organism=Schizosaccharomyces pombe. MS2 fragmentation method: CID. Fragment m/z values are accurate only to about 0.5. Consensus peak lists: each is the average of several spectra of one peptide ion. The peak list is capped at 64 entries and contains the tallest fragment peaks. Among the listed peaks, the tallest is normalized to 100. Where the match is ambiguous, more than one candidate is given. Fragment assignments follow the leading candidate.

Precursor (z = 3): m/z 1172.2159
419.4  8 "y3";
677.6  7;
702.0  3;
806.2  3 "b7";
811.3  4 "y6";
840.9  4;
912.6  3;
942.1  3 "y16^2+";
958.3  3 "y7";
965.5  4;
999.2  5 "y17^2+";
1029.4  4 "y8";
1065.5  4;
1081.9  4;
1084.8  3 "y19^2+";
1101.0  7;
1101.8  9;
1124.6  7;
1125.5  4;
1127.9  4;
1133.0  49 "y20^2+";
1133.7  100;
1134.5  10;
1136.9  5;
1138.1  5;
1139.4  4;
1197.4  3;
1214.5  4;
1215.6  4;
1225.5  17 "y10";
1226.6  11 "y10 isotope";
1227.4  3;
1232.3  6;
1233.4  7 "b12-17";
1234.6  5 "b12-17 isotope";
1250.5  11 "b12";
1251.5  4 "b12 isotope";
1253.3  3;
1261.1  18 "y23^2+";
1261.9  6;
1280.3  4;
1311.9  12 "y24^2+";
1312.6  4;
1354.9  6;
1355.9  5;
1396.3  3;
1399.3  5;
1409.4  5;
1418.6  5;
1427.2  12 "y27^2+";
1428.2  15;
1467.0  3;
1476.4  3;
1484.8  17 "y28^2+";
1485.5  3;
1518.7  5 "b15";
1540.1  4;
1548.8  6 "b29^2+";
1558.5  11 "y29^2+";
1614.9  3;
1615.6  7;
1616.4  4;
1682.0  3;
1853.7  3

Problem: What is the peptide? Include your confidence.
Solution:
1. VWNFDGSSTGQAPGNNSDTLLKPVAM(ox)YNDPFR 0.99